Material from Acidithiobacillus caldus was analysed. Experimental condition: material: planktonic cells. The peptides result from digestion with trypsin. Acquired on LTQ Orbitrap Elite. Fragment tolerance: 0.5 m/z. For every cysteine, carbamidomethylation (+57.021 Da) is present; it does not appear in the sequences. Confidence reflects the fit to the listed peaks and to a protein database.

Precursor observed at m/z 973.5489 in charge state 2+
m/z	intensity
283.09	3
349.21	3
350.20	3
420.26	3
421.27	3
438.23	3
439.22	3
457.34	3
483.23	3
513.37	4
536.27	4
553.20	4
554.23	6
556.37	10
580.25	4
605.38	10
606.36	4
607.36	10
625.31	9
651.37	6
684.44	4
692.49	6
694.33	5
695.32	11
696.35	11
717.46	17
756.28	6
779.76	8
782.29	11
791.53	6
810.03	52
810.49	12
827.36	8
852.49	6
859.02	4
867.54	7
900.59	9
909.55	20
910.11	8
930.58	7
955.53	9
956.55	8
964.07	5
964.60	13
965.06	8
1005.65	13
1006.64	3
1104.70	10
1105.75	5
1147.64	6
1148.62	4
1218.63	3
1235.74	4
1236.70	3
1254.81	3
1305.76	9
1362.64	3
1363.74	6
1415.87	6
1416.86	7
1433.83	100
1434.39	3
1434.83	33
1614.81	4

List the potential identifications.
IVDGKPTMVTLVRGFNAK
ID confidence: 99%

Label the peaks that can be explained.
1433.83	y13
810.03	y15^2+
717.46	y13^2+
964.60	parent-H2O^2+
1005.65	y9
1104.70	y10
900.59	b17^2+
867.54	y16^2+
1416.86	y13-NH3
791.53	y7
1415.87	y13-H2O
692.49	y6
694.33	b7-NH3
1105.75	y10 13C
1235.74	y11
536.27	y5
513.37	b5
1614.81	b15
1254.81	b12
1218.63	y11-NH3
1006.64	y9 13C

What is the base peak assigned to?
Peak at m/z 1433.83, assigned y13: the last 13 residues (PTMVTLVRGFNAK), charge 1+.